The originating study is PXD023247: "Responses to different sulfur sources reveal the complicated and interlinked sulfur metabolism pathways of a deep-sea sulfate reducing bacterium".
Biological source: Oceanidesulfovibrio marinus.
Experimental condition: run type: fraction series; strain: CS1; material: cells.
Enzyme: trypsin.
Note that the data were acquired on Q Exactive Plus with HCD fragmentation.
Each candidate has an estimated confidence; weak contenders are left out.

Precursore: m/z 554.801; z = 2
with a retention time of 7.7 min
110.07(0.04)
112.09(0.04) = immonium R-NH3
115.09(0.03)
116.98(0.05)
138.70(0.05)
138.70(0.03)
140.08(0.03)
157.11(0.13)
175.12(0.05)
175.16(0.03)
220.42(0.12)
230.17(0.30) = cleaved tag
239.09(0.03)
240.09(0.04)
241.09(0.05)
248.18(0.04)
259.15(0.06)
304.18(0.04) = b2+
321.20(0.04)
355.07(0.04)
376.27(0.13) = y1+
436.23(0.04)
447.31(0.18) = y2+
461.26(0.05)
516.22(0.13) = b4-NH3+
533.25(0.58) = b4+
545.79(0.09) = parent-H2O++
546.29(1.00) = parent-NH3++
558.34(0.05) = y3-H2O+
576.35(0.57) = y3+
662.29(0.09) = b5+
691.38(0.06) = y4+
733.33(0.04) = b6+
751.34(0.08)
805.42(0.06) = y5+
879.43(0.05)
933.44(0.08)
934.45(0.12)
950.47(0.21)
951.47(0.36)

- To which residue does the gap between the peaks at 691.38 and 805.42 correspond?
  The observed gap, 114.04, agrees with the residue mass of asparagine (N), 114.04.

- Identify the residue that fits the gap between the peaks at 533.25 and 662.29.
  Gap: 129.04 | Match: glutamate (E) | Residue mass: 129.04

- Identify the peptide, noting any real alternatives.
    RFNDEAK[TMT6plex] (confidence 99%)